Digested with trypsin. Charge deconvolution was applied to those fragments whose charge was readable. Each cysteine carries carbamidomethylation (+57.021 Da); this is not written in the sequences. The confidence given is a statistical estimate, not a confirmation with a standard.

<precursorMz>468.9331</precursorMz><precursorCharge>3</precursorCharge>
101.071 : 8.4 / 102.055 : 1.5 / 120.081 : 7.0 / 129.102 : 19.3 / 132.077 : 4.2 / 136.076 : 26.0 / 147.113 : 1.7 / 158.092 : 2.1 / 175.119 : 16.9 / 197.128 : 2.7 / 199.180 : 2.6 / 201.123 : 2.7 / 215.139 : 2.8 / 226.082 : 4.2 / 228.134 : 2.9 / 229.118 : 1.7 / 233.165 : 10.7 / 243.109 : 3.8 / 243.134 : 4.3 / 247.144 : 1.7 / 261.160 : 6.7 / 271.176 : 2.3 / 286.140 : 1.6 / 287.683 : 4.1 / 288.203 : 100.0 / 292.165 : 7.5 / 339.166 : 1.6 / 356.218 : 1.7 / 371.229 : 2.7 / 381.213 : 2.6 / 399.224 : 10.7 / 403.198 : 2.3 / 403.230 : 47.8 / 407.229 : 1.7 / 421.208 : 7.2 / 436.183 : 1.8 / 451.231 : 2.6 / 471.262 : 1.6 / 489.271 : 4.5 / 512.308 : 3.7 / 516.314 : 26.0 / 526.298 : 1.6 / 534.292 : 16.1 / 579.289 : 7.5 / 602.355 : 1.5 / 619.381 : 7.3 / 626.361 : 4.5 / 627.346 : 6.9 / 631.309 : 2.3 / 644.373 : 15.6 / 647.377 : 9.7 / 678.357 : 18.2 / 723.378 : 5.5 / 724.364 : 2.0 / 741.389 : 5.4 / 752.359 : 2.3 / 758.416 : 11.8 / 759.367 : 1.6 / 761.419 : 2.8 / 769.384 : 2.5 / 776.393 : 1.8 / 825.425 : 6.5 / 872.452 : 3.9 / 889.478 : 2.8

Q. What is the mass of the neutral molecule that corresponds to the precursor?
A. 1403.777 Da; that is (m/z − 1.00728) times 3.

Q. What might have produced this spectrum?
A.
1. YKELINQLDIR (prob. 0.98)

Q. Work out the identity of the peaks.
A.
- y2, 288.203
- y3, 403.230
- y4, 516.314
- immonium Y, 136.076
- y1, 175.119
- b4, 534.292
- y5, 644.373
- y6, 758.416
- b5, 647.377
- immonium Q, 101.071
- b2, 292.165
- a5, 619.381
- b3, 421.208
- y5-NH3, 627.346
- y6-NH3, 741.389
- y5-H2O, 626.361
- internal EL, 243.134
- b7-NH3, 872.452
- internal NQ, 243.109
- internal IN, 228.134
- b6, 761.419
- internal EL-CO, 215.139
- b7, 889.478
- internal LD-CO, 201.123
- internal KEL, 371.229
- b6²⁺, 381.213
- b3-H2O, 403.198
- y2-NH3, 271.176
- y1-NH3, 158.092
- internal ELI, 356.218
- internal LD, 229.118
- immonium E, 102.055